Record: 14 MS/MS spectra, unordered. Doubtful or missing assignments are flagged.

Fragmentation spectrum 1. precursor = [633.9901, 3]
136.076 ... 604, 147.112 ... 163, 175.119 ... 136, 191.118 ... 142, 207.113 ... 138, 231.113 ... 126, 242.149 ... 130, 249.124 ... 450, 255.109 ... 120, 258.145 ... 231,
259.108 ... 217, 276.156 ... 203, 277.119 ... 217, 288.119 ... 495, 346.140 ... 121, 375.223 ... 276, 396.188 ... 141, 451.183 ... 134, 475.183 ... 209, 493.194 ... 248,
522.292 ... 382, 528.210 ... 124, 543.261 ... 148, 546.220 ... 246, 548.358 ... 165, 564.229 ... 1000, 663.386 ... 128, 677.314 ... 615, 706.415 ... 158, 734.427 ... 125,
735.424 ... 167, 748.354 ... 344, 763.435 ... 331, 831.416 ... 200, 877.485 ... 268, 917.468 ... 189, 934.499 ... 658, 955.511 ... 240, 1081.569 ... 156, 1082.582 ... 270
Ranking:
1) (+42.01)-AYSEALAAFGNGALFVEK (0.90)
Backbone bonds with an ion: 14 of 17
Peak identities:
ion	m/z
y1	147.112
y2	276.156
y3	375.223
y4	522.292
y6	706.415
y7	763.435
y8	877.485
y9	934.499
y10	1081.569
b2	277.119
b4	493.194
b5	564.229
b6	677.314
b7	748.354
y2-H2O	258.145
y9-NH3	917.468
b2-H2O	259.108
b3-H2O	346.140
b4-H2O	475.183
b5-H2O	546.220
a2	249.124
int. GAL	242.149
int. SEA	288.119
int. YSEA	451.183
Y immonium	136.076

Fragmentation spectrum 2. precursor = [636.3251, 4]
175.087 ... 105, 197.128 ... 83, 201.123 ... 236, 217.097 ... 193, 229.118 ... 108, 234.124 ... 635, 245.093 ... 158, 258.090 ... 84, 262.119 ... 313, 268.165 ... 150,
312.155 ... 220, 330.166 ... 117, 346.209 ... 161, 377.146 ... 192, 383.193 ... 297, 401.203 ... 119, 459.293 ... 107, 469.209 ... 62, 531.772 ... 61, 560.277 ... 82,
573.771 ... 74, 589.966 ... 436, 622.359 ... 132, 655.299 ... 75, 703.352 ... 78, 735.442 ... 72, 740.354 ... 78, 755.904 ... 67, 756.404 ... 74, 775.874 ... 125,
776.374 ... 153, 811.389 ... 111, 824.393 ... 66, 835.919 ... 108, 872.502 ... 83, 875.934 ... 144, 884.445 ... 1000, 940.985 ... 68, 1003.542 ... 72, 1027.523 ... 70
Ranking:
1) NFDLTAIPC(+57.02)ANH(+57.02)KMHLYLGAAK (0.50)
2) NFDLTAIPC(+57.02)ANHK(+57.02)MHLYLGAAK (0.25)
The peaks do not settle the modification site.
Peak identities (best match):
ion	m/z
y4	346.209
y5	459.293
y6	622.359
y7	735.442
y8	872.502
y9	1003.542
y13^2	755.904
y14^2	835.919
y15^2	884.445
y15^3	589.966
y16^2	940.985
b2	262.119
b3	377.146
y2-NH3	201.123
y15-NH3^2	875.934
b2-NH3	245.093
a2	234.124
int. DL	229.118
int. PC(+57.02)	258.090
int. DLT-H2O	312.155
int. DLT	330.166
int. DLTA	401.203
y13^2 iso1	756.404

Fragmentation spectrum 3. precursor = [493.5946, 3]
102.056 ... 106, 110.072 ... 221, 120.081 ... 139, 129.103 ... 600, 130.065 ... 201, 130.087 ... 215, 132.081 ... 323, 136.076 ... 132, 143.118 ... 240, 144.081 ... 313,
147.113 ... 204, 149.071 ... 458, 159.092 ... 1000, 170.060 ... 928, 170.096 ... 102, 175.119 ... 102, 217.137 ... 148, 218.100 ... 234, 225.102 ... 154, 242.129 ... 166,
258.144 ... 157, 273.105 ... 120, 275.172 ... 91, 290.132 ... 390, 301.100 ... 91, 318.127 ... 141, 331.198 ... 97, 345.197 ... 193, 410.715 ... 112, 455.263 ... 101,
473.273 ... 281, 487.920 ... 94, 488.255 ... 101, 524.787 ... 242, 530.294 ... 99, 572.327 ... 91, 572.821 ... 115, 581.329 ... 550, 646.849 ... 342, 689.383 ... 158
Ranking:
1) WMLAGRPH(+57.02)PTQK (0.70)
Peak identities:
ion	m/z
y1	147.113
y2	275.172
y4	473.273
y9^2	524.787
y10^2	581.329
y11^2	646.849
b2	318.127
y1-H2O	129.103
y1-NH3	130.087
y2-NH3	258.144
y4-H2O	455.263
y10-H2O^2	572.327
y10-NH3^2	572.821
a2	290.132
parent-NH3^3	487.920
H immonium	110.072
W immonium	159.092
parent-NH3^3 iso1	488.255

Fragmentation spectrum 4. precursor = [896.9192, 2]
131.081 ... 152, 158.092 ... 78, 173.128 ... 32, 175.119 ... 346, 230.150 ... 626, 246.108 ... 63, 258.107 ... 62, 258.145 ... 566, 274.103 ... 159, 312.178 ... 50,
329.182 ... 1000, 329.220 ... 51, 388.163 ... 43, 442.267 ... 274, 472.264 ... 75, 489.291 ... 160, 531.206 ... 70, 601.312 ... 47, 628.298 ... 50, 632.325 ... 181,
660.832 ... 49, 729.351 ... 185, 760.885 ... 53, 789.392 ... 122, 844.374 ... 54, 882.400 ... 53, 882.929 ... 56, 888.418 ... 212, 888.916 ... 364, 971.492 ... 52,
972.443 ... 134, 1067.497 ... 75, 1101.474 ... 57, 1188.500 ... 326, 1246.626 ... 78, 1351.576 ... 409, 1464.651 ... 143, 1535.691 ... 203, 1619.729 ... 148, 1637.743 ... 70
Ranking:
1) (+57.02)-TVAIYSEQDTGQMHR (0.65)
Peak identities:
ion	m/z
y1	175.119
y2	312.178
y5	628.298
y6	729.351
y7	844.374
y9	1101.474
y10	1188.500
y11	1351.576
y12	1464.651
y13	1535.691
b2	258.145
b3	329.182
b4	442.267
y1-NH3	158.092
a1	131.081
a2	230.150
int. EQ	258.107
int. DTG	274.103

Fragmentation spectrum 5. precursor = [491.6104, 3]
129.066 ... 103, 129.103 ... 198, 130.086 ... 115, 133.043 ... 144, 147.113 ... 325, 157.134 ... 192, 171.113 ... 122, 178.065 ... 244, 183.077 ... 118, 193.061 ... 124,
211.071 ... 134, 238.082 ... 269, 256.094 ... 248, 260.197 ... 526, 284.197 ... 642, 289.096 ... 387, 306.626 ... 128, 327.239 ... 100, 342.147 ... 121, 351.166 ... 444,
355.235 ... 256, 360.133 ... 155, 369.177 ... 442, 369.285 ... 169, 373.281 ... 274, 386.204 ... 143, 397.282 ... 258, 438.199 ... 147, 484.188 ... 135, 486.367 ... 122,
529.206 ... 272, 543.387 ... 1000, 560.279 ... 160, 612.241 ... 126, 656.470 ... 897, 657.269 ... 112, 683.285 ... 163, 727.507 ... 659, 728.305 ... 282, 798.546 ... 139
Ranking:
1) E(+57.02)SLC(+57.02)QAALGLILK (0.40)
2) (+57.02)-ESLC(+57.02)QAALGLILK (0.35)
The peaks do not settle the modification site.
Peak identities (best match):
ion	m/z
y1	147.113
y2	260.197
y3	373.281
y4	486.367
y5	543.387
y6	656.470
y7	727.507
y8	798.546
y1-H2O	129.103
y1-NH3	130.086
b2-H2O	256.094
b3-H2O	369.177
b4-H2O	529.206
b5-H2O	657.269
b6-H2O	728.305
int. LG	171.113
int. LGL	284.197
int. C(+57.02)Q	289.096
int. ALGL	355.235
int. C(+57.02)QA	360.133
int. LGLI	397.282
C(cam) immonium	133.043

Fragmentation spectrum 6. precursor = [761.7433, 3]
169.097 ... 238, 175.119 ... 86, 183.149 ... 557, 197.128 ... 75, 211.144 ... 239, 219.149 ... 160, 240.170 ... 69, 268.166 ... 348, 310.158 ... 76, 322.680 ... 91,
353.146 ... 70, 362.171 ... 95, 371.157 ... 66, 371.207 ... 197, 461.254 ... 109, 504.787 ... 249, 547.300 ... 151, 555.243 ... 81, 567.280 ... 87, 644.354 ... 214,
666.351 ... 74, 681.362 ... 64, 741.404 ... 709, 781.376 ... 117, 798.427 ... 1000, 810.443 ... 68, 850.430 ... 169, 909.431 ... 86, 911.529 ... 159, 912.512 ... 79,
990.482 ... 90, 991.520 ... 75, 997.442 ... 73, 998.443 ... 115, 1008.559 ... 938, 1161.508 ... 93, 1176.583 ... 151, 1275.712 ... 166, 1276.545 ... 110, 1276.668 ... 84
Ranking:
1) (+57.02)-ASPSPTDPVVPAVPIGPPPAGFR (0.30)
2) ASPSPTD(+57.02)PVVPAVPIGPPPAGFR (0.10)
The peaks do not settle the modification site.
Peak identities (best match):
ion	m/z
y1	175.119
y5	547.300
y6	644.354
y6^2	322.680
y7	741.404
y7^2	371.207
y8	798.427
y10	1008.559
y10^2	504.787
y13	1275.712
b9	909.431
b12	1176.583
b10-H2O	990.482
int. PA	169.097
int. PI-CO	183.149
int. PV	197.128
int. PI	211.144
int. VPA	268.166

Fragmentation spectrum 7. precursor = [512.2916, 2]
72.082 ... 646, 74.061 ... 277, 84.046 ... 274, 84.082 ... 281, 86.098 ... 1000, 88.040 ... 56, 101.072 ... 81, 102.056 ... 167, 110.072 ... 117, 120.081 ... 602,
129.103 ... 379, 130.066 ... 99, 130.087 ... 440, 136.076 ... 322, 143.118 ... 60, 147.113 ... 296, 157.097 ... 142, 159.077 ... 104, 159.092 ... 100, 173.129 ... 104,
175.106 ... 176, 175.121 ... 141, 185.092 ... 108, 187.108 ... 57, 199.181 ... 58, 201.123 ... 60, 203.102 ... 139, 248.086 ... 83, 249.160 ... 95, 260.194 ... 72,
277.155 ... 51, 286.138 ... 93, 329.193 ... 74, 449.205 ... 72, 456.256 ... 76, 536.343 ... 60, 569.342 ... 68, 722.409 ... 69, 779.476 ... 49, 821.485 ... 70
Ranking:
1) TTVE(+57.02)YLIK (0.90)
Backbone bonds with an ion: 5 of 7
Peak identities:
ion	m/z
y1	147.113
y2	260.194
y4	536.343
y5	722.409
y6	821.485
b2	203.102
y1-H2O	129.103
y1-NH3	130.087
b2-H2O	185.092
a1	74.061
a2	175.106
int. TV-CO	173.129
int. TV	201.123
int. YL-CO	249.160
int. YL	277.155
int. VE(+57.02)	286.138
int. VE(+57.02)Y	449.205
V immonium	72.082
K-NH3 immonium	84.082
L/I immonium	86.098
Y immonium	136.076

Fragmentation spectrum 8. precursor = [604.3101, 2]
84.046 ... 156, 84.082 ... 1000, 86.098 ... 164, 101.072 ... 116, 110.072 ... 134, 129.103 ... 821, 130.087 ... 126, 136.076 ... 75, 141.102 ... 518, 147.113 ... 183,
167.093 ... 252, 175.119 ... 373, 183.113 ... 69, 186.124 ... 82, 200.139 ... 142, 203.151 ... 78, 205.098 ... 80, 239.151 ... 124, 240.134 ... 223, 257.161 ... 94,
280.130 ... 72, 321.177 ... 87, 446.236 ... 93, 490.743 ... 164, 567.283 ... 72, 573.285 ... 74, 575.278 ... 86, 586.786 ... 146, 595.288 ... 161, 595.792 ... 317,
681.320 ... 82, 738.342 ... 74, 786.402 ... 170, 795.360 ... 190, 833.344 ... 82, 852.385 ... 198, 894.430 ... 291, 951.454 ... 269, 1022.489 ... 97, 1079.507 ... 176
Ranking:
1) KQVNYEVD(+57.02)R (0.70)
Peak identities:
ion	m/z
y1	175.119
y3	446.236
y4	575.278
y5	738.342
y6	852.385
y7	951.454
y8	1079.507
b2	257.161
b2-H2O	239.151
b2-NH3	240.134
parent-NH3^2	595.792
E-H2O immonium	84.046
K-NH3 immonium	84.082
Q immonium	101.072
Y immonium	136.076

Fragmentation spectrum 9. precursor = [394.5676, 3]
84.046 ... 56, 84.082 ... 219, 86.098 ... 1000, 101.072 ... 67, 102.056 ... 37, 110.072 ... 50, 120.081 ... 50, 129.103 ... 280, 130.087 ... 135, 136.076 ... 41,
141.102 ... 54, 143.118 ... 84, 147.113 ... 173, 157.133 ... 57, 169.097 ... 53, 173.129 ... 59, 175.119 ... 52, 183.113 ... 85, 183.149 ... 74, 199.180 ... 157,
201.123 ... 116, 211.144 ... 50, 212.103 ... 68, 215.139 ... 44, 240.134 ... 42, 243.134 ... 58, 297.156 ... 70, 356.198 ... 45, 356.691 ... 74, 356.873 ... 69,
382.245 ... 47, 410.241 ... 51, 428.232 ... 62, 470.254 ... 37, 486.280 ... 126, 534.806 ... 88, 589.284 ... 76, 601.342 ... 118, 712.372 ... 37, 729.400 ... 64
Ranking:
1) IPPNVE(+57.02)KSIK (0.20)
2) IPPNVEK(+57.02)SIK (0.20)
The peaks do not settle the modification site.
Peak identities (best match):
ion	m/z
y1	147.113
y8^2	486.280
y9^2	534.806
y9^3	356.873
b2	211.144
y1-H2O	129.103
y1-NH3	130.087
a2	183.149
K-NH3 immonium	84.082
L/I immonium	86.098

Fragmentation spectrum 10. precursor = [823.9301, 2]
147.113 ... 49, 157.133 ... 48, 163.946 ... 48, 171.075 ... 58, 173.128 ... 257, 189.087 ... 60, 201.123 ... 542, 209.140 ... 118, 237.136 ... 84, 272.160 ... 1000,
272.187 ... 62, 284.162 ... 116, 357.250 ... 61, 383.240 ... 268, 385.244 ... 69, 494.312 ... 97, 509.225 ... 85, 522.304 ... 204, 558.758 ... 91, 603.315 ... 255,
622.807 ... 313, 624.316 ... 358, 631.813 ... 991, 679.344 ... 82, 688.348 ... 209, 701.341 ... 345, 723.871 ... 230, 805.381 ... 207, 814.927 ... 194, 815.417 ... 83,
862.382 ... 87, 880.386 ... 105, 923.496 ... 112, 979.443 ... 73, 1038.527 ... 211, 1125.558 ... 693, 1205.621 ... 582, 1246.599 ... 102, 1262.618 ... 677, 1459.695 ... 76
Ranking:
1) TVAIHSDVD(-18.01)ASSVHVK (0.65)
2) TVAIHSDVDASS(-18.01)VHVK (0.05)
3) TVAIHSDVDAS(-18.01)SVHVK (0.05)
4) TVAIHSD(-18.01)VDASSVHVK (0.05)
The peaks do not settle the modification site.
Peak identities (best match):
ion	m/z
y1	147.113
y3	383.240
y9	923.496
y10	1038.527
y11	1125.558
y12	1262.618
y12^2	631.813
y13^2	688.348
y14^2	723.871
b2	201.123
b3	272.160
b4	385.244
b5	522.304
b14^2	701.341
y12-H2O^2	622.807
y13-H2O^2	679.344
b13-H2O	1246.599
a2	173.128
a4	357.250
a5	494.312
parent-H2O^2	814.927
parent-NH3^2	815.417
int. VH-CO	209.140
int. VH	237.136

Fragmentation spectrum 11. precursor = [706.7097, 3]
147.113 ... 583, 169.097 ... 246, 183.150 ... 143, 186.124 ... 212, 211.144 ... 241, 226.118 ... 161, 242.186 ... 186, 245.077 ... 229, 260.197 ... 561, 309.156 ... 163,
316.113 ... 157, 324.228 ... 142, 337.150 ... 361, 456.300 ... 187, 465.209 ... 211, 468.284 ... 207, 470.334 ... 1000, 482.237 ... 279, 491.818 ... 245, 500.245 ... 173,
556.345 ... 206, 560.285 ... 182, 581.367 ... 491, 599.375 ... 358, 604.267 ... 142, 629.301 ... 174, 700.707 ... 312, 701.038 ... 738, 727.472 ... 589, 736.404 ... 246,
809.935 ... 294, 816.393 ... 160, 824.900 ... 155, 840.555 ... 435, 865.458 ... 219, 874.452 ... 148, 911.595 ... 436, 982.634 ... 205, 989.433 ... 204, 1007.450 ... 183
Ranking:
1) (+57.02)-EGKQFSSADEAALKEPIIK (0.40)
2) E(+57.02)GKQFSSADEAALKEPIIK (0.15)
3) EGK(+57.02)QFSSADEAALKEPIIK (0.15)
The peaks do not settle the modification site.
Peak identities (best match):
ion	m/z
y1	147.113
y2	260.197
y4	470.334
y5	599.375
y6	727.472
y7	840.555
y8	911.595
y8^2	456.300
y9	982.634
y9^2	491.818
y10^2	556.345
y14^2	736.404
y15^2	809.935
b4	500.245
b9	1007.450
b11^2	604.267
b15^2	824.900
y2-H2O	242.186
y5-H2O	581.367
y16-NH3^2	865.458
b4-H2O	482.237
b5-H2O	629.301
b9-H2O	989.433
parent-H2O^3	700.707
parent-NH3^3	701.038
int. PI-CO	183.150
int. GK	186.124
int. PI	211.144
int. DE	245.077
int. ADE	316.113
int. PII	324.228
int. LKEP	468.284

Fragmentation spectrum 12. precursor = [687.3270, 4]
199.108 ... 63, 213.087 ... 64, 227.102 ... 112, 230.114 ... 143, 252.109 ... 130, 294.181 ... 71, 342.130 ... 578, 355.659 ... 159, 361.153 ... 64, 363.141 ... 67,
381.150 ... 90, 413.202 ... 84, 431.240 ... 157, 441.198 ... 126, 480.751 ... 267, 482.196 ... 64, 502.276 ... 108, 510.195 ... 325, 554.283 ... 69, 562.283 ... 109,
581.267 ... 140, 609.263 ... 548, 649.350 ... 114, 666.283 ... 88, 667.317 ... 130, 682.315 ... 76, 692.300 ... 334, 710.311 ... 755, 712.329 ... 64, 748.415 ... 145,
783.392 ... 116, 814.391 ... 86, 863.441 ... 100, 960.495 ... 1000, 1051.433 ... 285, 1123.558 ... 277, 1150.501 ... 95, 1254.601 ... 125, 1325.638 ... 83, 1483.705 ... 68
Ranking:
1) (+57.02)-HGEEVTPEDVLSAAMYPDVFAHFK (0.40)
2) H(+57.02)GEEVTPEDVLSAAMYPDVFAHFK (0.35)
The peaks do not settle the modification site.
Peak identities (best match):
ion	m/z
y2	294.181
y3	431.240
y4	502.276
y5	649.350
y6	748.415
y7	863.441
y8	960.495
y8^2	480.751
y9	1123.558
y9^2	562.283
y10	1254.601
y11	1325.638
y13	1483.705
b2	252.109
b3	381.150
b4	510.195
b5	609.263
b6	710.311
b6^2	355.659
b9	1051.433
b10	1150.501
b3-H2O	363.141
b6-H2O	692.300
a4	482.196
a5	581.267
a6	682.315
int. TP	199.108
int. PD	213.087
int. PE	227.102
int. SAA	230.114
int. PED	342.130
int. SAAM	361.153
int. PEDV	441.198
int. PEDVL	554.283
int. PDVFAH	667.317

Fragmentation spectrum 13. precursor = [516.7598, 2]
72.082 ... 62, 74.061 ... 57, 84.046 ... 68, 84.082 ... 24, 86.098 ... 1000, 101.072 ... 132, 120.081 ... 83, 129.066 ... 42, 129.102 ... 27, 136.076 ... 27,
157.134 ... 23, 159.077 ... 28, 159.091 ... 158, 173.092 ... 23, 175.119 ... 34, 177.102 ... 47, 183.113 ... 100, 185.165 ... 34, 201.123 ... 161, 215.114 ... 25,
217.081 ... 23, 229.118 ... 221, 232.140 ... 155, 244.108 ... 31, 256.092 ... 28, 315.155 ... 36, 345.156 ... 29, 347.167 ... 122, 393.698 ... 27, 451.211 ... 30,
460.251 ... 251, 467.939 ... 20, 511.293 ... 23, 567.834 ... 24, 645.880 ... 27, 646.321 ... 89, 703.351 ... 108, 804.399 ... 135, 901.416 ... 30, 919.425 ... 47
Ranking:
1) IDTGWLD(+57.02)R (0.25)
Peak identities:
ion	m/z
y1	175.119
y2	347.167
y3	460.251
y5	703.351
y6	804.399
y7	919.425
b2	229.118
y4-NH3^2	315.155
y6-H2O^2	393.698
y7-H2O	901.416
y7-H2O^2	451.211
a2	201.123
int. TG	159.077
int. DT	217.081
int. GW	244.108
int. TGW	345.156
L/I immonium	86.098
W immonium	159.091

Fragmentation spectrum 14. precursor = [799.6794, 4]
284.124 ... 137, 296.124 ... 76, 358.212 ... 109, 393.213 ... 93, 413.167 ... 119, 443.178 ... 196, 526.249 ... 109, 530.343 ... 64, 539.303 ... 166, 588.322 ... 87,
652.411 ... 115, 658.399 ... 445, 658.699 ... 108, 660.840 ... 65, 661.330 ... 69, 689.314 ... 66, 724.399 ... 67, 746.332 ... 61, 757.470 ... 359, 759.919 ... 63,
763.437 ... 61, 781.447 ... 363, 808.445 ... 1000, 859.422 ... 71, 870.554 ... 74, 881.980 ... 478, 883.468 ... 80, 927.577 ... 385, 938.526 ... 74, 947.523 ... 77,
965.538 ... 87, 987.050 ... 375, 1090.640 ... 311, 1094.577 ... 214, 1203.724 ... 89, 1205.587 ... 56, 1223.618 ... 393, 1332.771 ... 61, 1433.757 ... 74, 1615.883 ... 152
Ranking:
1) KLD(-18.01)VTIEPSEEPLFPADELYGIVGANLKR (0.75)
2) KLDVTIE(-18.01)PSEEPLFPADELYGIVGANLKR (0.05)
3) KLDVT(-18.01)IEPSEEPLFPADELYGIVGANLKR (0.05)
The peaks do not settle the modification site.
Peak identities (best match):
ion	m/z
y4	530.343
y6	658.399
y7	757.470
y8	870.554
y9	927.577
y10	1090.640
y11	1203.724
y12	1332.771
y13^2	724.399
y14^2	759.919
y15	1615.883
y15^2	808.445
y15^3	539.303
y16^2	881.980
y16^3	588.322
y17^2	938.526
y18^2	987.050
b6	652.411
b7	781.447
b9	965.538
b10	1094.577
b11	1223.618
b12^2	660.840
b13	1433.757
b7-H2O	763.437
b9-H2O	947.523
int. PAD	284.124
int. PLF	358.212
int. PADE	413.167
int. EPSE	443.178
int. PADEL	526.249
int. PADELY	689.314

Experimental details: The biological material was derived from Homo sapiens. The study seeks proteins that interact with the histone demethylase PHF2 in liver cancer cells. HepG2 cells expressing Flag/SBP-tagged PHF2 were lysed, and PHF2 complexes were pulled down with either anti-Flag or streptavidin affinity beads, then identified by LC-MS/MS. Recorded for this sample: strain: HepG2; material: cells; genotype: overexpression of Flag/SBP-tagged PHF2; extract: streptavidin affinity pull-down; treatment: bait: Flag/SBP-PHF2. The peptides come from proteins digested with trypsin. Spectra were recorded on Q Exactive using HCD fragmentation.